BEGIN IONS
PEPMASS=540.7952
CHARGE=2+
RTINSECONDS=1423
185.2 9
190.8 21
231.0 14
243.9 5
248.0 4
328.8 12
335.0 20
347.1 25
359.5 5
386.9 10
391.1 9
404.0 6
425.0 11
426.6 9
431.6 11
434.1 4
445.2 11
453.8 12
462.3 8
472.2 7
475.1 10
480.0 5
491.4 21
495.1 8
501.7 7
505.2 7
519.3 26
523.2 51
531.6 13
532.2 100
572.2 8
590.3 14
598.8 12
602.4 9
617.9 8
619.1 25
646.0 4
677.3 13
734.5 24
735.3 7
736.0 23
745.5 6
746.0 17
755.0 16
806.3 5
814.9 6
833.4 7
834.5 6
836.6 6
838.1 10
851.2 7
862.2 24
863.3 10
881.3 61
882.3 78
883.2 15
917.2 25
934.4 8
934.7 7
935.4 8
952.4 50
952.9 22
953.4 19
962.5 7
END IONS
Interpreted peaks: 231.0: y2-NH3 | 248.0: y2 | 335.0: y3 | 347.1: b3 | 404.0: b4 | 434.1: y4 | 491.4: y5 | 531.6: prec-H2O^2 | 572.2: b5-H2O | 590.3: b5 | 677.3: y6 | 734.5: y7 | 735.3: y7 13C | 833.4: b8 | 881.3: y8 | 935.4: y9-NH3 | 952.4: y9
ID: KAFGWGVSTK (0.99)
Mods: none; Molecular formula: C51H77N13O13; Calculated monoisotopic mass: 1079.5764 Da; Explained intensity: 29%; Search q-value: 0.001; Measured neutral mass: 1079.576 Da; Order not fixed by the main ion series: T9-K10

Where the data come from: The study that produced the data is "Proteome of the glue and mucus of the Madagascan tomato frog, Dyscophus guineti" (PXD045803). The biological source of the sample is Dyscophus guineti. Experimental condition: time: adult. Protease: trypsin. For these measurements the instrument was Q Exactive. The fragment scans are low resolution (about ±0.5 m/z).